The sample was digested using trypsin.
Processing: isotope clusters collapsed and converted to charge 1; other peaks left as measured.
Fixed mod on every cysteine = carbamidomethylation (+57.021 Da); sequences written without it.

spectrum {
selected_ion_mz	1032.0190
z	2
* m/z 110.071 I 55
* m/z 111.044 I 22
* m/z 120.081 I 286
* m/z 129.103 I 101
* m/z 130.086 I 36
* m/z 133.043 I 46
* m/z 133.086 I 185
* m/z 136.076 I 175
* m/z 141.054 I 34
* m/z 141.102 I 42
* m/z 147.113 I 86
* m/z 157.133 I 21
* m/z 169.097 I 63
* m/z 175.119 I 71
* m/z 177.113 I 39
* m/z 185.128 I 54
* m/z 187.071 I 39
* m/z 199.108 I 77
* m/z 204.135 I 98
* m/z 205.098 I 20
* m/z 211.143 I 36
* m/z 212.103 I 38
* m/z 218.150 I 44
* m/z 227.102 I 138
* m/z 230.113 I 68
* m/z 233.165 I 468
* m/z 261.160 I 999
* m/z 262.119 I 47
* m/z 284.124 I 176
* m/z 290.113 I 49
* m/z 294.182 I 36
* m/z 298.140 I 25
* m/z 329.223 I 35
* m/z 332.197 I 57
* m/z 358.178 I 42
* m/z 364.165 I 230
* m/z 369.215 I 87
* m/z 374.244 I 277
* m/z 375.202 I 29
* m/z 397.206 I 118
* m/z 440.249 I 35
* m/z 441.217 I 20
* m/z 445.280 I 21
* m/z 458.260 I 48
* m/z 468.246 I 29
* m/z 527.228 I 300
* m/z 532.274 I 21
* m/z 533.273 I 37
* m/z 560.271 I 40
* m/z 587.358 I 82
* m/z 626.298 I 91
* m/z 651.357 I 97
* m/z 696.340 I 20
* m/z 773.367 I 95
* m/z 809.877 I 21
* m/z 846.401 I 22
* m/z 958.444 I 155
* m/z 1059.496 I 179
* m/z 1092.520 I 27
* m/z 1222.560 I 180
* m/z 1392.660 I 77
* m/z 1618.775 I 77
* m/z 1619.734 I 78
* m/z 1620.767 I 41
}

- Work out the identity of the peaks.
    147.113 y1 +K
  204.135 y2 +G
  364.165 y3 +C
  527.228 y4 +Y
  626.298 y5 +V
  773.367 y6 +F
  958.444 y8 +GQ
  1059.496 y9 +T
  1222.560 y10 +Y
  1392.660 y12 +GL
  1618.775 y14 +PE
  809.877 y14^2+
  261.160 b2 +LF
  374.244 b3 +I
  445.280 b4 +A
  129.103 y1-H2O
  130.086 y1-NH3
  233.165 a2
  141.102 internal AP-CO
  157.133 internal IA-CO
  169.097 internal AP
  185.128 internal IA
  187.071 internal EG
  199.108 internal PE-CO
  227.102 internal PE
  284.124 internal PEG
  298.140 internal APE
  332.197 internal FIA
  375.202 internal QFV
  397.206 internal PEGL
  560.271 internal PEGLY
  120.081 Imm-F
  133.043 Imm-C(cam)
  136.076 Imm-Y

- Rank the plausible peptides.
  LFIAPEGLYTGQFVYCGK
Confidence in the match: 0.99
Other contenders: none

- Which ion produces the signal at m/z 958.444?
  The peak at m/z 958.444 is y8: the last 8 residues (GQFVYCGK), charge 1+.